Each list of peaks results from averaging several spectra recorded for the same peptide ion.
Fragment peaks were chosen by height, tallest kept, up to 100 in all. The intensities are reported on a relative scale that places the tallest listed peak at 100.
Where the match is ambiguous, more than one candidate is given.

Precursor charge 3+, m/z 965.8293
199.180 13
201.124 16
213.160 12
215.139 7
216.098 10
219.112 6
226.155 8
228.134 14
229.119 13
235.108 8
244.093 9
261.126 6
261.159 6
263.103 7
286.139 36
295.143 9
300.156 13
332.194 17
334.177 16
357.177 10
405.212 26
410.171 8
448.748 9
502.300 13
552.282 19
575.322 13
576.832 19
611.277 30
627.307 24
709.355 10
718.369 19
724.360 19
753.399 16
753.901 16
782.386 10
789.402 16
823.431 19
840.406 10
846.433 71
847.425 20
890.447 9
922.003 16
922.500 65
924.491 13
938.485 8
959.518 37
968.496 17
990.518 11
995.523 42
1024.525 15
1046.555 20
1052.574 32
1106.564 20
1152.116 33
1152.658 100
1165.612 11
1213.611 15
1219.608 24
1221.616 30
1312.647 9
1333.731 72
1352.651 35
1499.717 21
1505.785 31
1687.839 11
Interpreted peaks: 611.277: y5+, 724.360: y6+ +L, 823.431: y7+ +V, 922.500: y8+ +V, 1165.612: y11+ +GSV, 1505.785: y14+ +PKD, 753.399: y14++, 924.491: y17++ +NLD, 1024.525: y19++ +LS, 1213.611: y22++ +YSQ, 229.119: b2+ +LD, 357.177: b3+ +Q, 1352.651: b25-NH3++, 201.124: a2+, 334.177: int. LGY, 405.212: int. QLY, 753.901: y14++ 13C
Possible peptides:
- LDQLYSQLSNLDPKDGSVVVLGYTDR 90%
Elemental formula: C127H203N33O44; Calculated mass: 2894.4662 Da; Intensity explained: 28%; Organism: Escherichia coli; Stretches of unproven order: L1-D2, Y5-Q7, L8-S9, N10-D12, P13-D15, G16-V18, G22-R26

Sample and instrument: The biological material was derived from Escherichia coli. The spectra were recorded with HCD fragmentation.